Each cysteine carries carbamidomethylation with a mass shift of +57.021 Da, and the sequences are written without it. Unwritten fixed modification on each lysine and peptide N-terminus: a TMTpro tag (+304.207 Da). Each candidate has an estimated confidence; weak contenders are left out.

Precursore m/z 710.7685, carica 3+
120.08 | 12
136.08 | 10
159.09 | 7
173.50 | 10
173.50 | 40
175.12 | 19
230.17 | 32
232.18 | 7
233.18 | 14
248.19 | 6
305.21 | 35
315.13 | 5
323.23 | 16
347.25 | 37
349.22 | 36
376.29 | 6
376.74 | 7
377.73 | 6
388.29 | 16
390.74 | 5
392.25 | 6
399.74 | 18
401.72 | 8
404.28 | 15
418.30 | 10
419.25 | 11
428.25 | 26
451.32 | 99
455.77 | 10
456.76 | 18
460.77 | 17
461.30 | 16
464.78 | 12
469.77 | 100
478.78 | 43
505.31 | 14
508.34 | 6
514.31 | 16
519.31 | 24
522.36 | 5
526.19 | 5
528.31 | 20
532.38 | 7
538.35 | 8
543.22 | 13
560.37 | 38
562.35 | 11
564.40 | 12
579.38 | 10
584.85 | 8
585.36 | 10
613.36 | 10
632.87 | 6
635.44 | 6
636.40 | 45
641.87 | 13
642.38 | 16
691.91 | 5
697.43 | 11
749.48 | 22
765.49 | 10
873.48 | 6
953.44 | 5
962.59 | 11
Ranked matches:
1. VGVHTGTVLGGVLGQK, probability 99%
Modifications: only the fixed ones
Precursor error: +0.9 ppm
Backbone bonds with an ion: 15 of 15
Organism: Rattus norvegicus
Neutral mass: 2129.284 Da
Fragment assignments:
- 305.21: tag ion
- 349.22: b4²⁺
- 376.29: a1
- 390.74: b5-H2O²⁺
- 399.74: b5²⁺
- 404.28: b1
- 419.25: b6-H2O²⁺
- 428.25: b6²⁺
- 451.32: y1
- 461.30: b2
- 469.77: b7-H2O²⁺
- 478.78: b7²⁺
- 519.31: b8-H2O²⁺
- 528.31: b8²⁺
- 532.38: a3
- 560.37: b3
- 562.35: y2-NH3
- 579.38: y2
- 584.85: b9²⁺
- 585.36: b9²⁺ iso1
- 613.36: b10²⁺
- 632.87: b11-H2O²⁺
- 636.40: y3
- 641.87: b11²⁺
- 642.38: b11²⁺ iso1
- 697.43: b4
- 749.48: y4
- 962.59: y7

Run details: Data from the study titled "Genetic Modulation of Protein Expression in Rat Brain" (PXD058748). The sample is from Rattus norvegicus. Recorded for this sample: material: whole brain. Cleaved with trypsin. Acquisition: HCD on Orbitrap Fusion.